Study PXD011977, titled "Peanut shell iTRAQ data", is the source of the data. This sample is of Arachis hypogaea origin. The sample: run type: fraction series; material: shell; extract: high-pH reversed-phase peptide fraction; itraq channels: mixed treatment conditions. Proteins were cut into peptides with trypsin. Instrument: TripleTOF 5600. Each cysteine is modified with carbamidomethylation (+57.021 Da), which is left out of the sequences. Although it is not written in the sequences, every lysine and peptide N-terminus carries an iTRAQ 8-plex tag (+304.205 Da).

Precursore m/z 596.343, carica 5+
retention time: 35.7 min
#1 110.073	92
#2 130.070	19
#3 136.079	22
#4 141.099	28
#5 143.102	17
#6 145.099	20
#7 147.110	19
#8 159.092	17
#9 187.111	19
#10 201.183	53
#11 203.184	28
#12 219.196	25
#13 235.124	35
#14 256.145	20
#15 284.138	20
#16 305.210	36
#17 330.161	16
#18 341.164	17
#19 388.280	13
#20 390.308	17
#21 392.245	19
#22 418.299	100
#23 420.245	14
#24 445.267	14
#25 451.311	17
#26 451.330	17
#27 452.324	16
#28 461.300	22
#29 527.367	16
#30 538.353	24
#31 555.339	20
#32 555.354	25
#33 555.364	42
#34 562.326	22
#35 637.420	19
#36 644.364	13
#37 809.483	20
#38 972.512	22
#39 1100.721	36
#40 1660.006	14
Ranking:
1) LHLKPWGFALPHYGDVSK	90%
Elemental formula: C121[13C]21H217N34[15N]3O32
Share of listed intensity explained: 40%
Backbone bonds with an ion: 8 of 17
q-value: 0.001
Measured neutral mass: 2976.679 Da
Order not shown by the fragments: L3-K4, P5-H12, G14-D15
Assigned peaks: y1 +K 451.311 | y2 +S 538.353 | y3 +V 637.420 | y5 +GD 809.483 | y6 +Y 972.512 | b1 +L 418.299 | b2 +H 555.354 | b4 +LK 1100.721 | a1 390.308 | a2 527.367 | imm H 110.073 | imm W 159.092